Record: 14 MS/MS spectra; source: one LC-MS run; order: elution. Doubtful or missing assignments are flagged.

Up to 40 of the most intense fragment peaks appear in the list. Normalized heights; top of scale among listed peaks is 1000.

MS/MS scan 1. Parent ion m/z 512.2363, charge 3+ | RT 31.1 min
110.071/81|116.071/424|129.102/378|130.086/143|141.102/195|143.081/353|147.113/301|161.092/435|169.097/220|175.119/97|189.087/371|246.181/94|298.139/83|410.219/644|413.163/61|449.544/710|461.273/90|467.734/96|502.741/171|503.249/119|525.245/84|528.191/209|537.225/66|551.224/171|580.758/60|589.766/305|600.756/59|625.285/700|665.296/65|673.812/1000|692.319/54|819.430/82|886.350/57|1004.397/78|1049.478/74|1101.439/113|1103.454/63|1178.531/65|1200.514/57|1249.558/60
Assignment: STPAEDDSRDSQVK
How sure: 99%
Lower-ranked matches: none
Ion assignments: y12²⁺ (673.812); y12³⁺ (449.544); y11²⁺ (625.285); y7²⁺ (410.219); a2 (161.092); y1-H2O (129.102); b2 (189.087); y10²⁺ (589.766); y1 (147.113); internal PA (169.097); internal PAEDD (528.191); internal PA-CO (141.102); y1-NH3 (130.086); y8²⁺ (467.734); y2 (246.181); y4 (461.273); y9²⁺ (525.245); internal PAE (298.139); y7 (819.430); y9 (1049.478); y12-NH3²⁺ (665.296); y10 (1178.531); internal PAED (413.163); y10-H2O²⁺ (580.758); y11 (1249.558)

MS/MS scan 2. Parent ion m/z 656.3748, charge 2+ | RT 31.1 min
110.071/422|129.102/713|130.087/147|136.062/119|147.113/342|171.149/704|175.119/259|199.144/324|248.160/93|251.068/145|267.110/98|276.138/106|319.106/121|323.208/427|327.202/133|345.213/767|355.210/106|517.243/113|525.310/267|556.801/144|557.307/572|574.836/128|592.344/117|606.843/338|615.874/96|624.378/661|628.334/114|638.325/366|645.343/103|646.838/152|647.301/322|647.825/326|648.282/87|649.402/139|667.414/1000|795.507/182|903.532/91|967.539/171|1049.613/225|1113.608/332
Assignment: VVGNM(ox)KPPKPTK
How sure: 99%
Lower-ranked matches: none
Ion assignments: y6 (667.414); y3 (345.213); y1-H2O (129.102); a2 (171.149); prec-CH4SO²⁺ (624.378); y10²⁺ (557.307); internal KPP (323.208); y1 (147.113); y11²⁺ (606.843); y10 (1113.608); b2 (199.144); y10-CH4SO²⁺ (525.310); y10-CH4SO (1049.613); y7 (795.507); b9 (967.539); y1-NH3 (130.087); y6-H2O (649.402); y3-H2O (327.202); internal GNM(ox) (319.106); b5 (517.243); internal M(ox)K (276.138); b6 (645.343); y2 (248.160)

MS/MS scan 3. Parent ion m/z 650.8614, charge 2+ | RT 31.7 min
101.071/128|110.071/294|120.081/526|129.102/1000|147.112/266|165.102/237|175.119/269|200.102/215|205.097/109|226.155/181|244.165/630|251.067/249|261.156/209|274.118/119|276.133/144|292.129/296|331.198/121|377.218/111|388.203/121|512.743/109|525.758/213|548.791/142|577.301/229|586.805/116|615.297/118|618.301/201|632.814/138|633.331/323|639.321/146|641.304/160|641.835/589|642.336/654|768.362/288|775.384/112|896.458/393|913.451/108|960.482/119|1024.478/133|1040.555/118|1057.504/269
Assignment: AQQDKLDKINK
How sure: 90%
Lower-ranked matches: none
Ion assignments: y1-H2O (129.102); y1 (147.112); b2 (200.102); y2 (261.156); imm Q (101.071); b9 (1040.555)

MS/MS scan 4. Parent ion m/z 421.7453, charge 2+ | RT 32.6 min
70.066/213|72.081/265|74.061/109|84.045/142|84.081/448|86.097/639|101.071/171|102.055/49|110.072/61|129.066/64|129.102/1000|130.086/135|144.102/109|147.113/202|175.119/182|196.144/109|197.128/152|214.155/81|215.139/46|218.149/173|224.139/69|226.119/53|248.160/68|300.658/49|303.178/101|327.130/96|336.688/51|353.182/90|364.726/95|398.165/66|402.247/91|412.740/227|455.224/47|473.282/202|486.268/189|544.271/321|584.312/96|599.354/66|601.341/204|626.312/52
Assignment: QLQAVQR
How sure: 99%
Lower-ranked matches: none
Ion assignments: imm L/I (86.097); imm V (72.081); prec-H2O²⁺ (412.740); y5 (601.341); y4 (473.282); y1 (175.119); a1 (101.071); imm Q-NH3 (84.045); y2 (303.178); y5-NH3 (584.312); y3 (402.247); b3-NH3 (353.182); a2 (214.155); b2-H2O (224.139)

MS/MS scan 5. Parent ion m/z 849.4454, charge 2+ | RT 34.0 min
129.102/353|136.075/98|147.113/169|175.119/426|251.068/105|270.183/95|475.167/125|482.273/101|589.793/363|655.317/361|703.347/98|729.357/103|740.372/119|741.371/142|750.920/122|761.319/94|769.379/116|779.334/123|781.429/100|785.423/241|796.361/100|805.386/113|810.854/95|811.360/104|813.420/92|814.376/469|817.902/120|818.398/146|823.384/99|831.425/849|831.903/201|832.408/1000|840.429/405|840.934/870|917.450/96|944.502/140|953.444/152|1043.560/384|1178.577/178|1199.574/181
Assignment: APSRQDVYGPQPQVR
How sure: 90%
Lower-ranked matches: none
Ion assignments: prec-NH3²⁺ (840.934); y1 (175.119); prec-H2O²⁺ (840.429); y9 (1043.560); b6 (655.317); b11 (1199.574); y8 (944.502); y4-NH3 (482.273); y7 (781.429); imm Y (136.075); b8 (917.450)

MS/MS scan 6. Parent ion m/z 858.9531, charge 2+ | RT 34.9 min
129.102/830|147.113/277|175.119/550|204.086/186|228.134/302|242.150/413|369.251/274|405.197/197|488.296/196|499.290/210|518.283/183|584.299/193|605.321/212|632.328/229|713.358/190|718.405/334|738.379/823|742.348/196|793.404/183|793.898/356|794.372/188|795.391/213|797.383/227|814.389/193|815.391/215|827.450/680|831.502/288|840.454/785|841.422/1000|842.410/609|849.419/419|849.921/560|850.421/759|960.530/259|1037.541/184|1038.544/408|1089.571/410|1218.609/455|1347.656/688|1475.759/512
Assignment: KRDVETLQQTIEEK
How sure: 90%
Lower-ranked matches: none
Ion assignments: y1-H2O (129.102); y10 (1218.609); y9 (1089.571); y1 (147.113); b4 (499.290); y3 (405.197); y4 (518.283)

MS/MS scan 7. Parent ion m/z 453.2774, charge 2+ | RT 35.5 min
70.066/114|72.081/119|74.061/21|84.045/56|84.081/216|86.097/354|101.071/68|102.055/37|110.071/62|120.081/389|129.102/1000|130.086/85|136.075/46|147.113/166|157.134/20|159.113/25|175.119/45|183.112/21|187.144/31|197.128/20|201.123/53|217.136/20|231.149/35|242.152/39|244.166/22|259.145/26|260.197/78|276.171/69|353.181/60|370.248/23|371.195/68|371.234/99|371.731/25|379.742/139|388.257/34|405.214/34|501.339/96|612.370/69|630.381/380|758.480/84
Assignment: FKELQIK
How sure: 99%
Lower-ranked matches: none
Ion assignments: y1-H2O (129.102); imm F (120.081); y5 (630.381); imm L/I (86.097); imm K-NH3 (84.081); y1 (147.113); y6²⁺ (379.742); y3-NH3 (371.234); y4 (501.339); y1-NH3 (130.086); y6 (758.480); y2 (260.197); y5-H2O (612.370); b2 (276.171); imm Q (101.071); internal ELQ (371.195); internal ELQ-H2O (353.181); imm E-H2O (84.045); internal LQ (242.152); imm E (102.055); b3 (405.214); y3 (388.257); b2-NH3 (259.145); y3-H2O (370.248)

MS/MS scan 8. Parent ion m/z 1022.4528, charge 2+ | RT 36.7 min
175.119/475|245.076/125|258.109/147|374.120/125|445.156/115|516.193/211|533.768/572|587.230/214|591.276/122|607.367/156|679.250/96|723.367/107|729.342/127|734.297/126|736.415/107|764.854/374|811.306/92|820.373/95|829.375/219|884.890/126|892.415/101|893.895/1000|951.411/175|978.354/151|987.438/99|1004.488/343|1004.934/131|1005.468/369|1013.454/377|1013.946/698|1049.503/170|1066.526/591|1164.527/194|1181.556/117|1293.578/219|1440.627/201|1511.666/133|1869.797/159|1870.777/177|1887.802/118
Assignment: AADEEAFEDNSEEYIRR
How sure: 99%
Lower-ranked matches: none
Ion assignments: y14²⁺ (893.895); y8 (1066.526); y8²⁺ (533.768); y1 (175.119); y12²⁺ (764.854); y13²⁺ (829.375); y10-NH3 (1293.578); b6 (587.230); b5 (516.193); y11-NH3 (1440.627); y9-NH3 (1164.527); y15²⁺ (951.411); y8-NH3 (1049.503); y4 (607.367); b3 (258.109); y12-NH3 (1511.666); y11²⁺ (729.342); y14-H2O²⁺ (884.890); b7 (734.297); internal DEE (374.120); internal DE (245.076); y9²⁺ (591.276); y9 (1181.556); internal ADEE (445.156); y5 (736.415); y13-H2O²⁺ (820.373)

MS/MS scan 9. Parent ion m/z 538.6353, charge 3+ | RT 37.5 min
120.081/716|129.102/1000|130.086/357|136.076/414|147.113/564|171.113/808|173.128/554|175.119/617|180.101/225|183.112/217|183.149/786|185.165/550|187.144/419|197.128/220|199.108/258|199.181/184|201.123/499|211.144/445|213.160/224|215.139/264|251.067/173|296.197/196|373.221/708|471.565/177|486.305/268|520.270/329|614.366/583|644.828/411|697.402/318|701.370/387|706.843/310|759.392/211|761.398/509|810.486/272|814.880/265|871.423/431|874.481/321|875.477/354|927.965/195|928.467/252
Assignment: VLITENDVKEGLQR
How sure: 60%
Lower-ranked matches: other - 40%
Ion assignments: y1 (175.119); a2 (185.165); y11²⁺ (644.828); y12²⁺ (701.370); b2 (213.160)

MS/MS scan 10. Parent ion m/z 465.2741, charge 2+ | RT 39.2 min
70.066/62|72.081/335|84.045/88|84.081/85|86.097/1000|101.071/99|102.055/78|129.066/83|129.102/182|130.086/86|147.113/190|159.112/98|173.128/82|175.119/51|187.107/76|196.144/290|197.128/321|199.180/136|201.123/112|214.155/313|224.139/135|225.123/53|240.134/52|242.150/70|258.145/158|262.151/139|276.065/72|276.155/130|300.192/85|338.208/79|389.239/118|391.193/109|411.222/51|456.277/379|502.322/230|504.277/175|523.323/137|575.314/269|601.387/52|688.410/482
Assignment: QLLALESR
How sure: 99%
Lower-ranked matches: none
Ion assignments: imm L/I (86.097); a2 (214.155); y5 (575.314); y4 (504.277); y2 (262.151); b2-H2O (224.139); y3 (391.193); a1 (101.071); imm E-H2O (84.045); b3-NH3 (338.208); imm E (102.055); b2 (242.150); b2-NH3 (225.123); y1 (175.119)

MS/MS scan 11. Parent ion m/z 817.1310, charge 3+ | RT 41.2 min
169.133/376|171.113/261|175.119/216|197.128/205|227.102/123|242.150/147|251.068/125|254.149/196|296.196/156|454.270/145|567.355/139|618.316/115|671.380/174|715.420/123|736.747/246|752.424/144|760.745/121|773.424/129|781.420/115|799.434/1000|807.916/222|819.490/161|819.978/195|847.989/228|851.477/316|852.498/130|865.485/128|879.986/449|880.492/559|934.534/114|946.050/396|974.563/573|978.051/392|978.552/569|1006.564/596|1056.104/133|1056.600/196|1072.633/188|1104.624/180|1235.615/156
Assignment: VAAPVGPVGPTPTVLPM(ox)GAPVPRPR
How sure: 90%
Lower-ranked matches: none
Ion assignments: y20²⁺ (1006.564); y20-CH4SO²⁺ (974.563); y19²⁺ M+1 (978.552); y17²⁺ M+1 (880.492); y17²⁺ (879.986); y19-CH4SO²⁺ (946.050); y19²⁺ (978.051); y16²⁺ (851.477); b2 (171.113); y22³⁺ (736.747); y17-CH4SO²⁺ (847.989); y1 (175.119); internal PVG (254.149); y21²⁺ M+1 (1056.600); y22²⁺ (1104.624); b3 (242.150); y14²⁺ (752.424); y21²⁺ (1056.104)

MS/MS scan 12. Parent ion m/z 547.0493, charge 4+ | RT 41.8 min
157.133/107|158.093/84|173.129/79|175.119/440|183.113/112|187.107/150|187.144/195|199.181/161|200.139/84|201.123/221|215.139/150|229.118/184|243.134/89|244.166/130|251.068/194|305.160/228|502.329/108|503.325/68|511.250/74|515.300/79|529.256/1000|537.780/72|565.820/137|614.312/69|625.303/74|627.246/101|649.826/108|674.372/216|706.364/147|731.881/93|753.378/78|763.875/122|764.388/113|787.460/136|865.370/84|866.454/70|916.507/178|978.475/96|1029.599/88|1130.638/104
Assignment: EKQQEVEAITLELEELKR
How sure: 90%
Lower-ranked matches: none
Ion assignments: y1 (175.119); y5 (674.372); y7 (916.507); y9²⁺ (565.820); y6 (787.460); y9 (1130.638); y8 (1029.599); y3-NH3²⁺ (200.139); y1-NH3 (158.093); y8²⁺ (515.300); b5-H2O (625.303)

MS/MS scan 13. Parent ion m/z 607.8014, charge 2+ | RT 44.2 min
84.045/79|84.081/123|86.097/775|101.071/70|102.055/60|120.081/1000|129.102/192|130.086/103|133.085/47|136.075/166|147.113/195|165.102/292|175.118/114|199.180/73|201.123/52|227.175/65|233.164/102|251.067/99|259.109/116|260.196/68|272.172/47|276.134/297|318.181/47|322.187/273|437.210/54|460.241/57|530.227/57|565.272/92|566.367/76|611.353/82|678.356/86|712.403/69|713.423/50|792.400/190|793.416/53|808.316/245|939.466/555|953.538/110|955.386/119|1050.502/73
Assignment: FQFNLQDFR
How sure: 99%
Lower-ranked matches: none
Ion assignments: imm F (120.081); imm L/I (86.097); y7 (939.466); b2 (276.134); y2 (322.187); y6 (792.400); b2-NH3 (259.109); y1 (175.118); y4 (565.272); y5 (678.356); imm Q-NH3 (84.045); y8-NH3 (1050.502); imm Q (101.071); y3 (437.210)

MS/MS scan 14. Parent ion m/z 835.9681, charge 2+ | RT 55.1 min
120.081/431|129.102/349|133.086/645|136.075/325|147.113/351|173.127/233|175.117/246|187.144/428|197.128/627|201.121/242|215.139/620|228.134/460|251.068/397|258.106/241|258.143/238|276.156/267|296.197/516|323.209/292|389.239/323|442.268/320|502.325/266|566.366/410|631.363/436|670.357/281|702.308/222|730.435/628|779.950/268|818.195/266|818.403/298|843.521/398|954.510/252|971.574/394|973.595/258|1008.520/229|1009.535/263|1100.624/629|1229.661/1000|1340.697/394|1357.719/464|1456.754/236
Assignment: LTVQEEQIVELIEK
How sure: 99%
Lower-ranked matches: none
Ion assignments: y10 (1229.661); y9 (1100.624); y6 (730.435); b2-H2O (197.128); b2 (215.139); b3-H2O (296.197); y11 (1357.719); internal VQ (228.134); y5 (631.363); a2 (187.144); y7 (843.521); y11-NH3 (1340.697); y8 (971.574); y1 (147.113); y1-H2O (129.102); y3 (389.239); b4 (442.268); y11-H2O²⁺ (670.357); y2 (276.156); y4 (502.325); internal TV (201.121); internal QE (258.106); y2-H2O (258.143); internal TV-CO (173.127)

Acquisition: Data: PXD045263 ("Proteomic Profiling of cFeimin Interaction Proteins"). Sample organism: Homo sapiens. Sample details: strain: HSkMC; material: skeletal muscle cells; genotype: overexpression of Flag-tagged cFeimin; treatment: adenoviral infection; bait Flag-cFeimin; time: 48 h differentiation; extract: anti-Flag (DYKDDDK) agarose pull-down; fraction: gel region 75-150 kDa. Digestion enzyme: trypsin. Fragmentation by HCD; spectra measured on Orbitrap Fusion.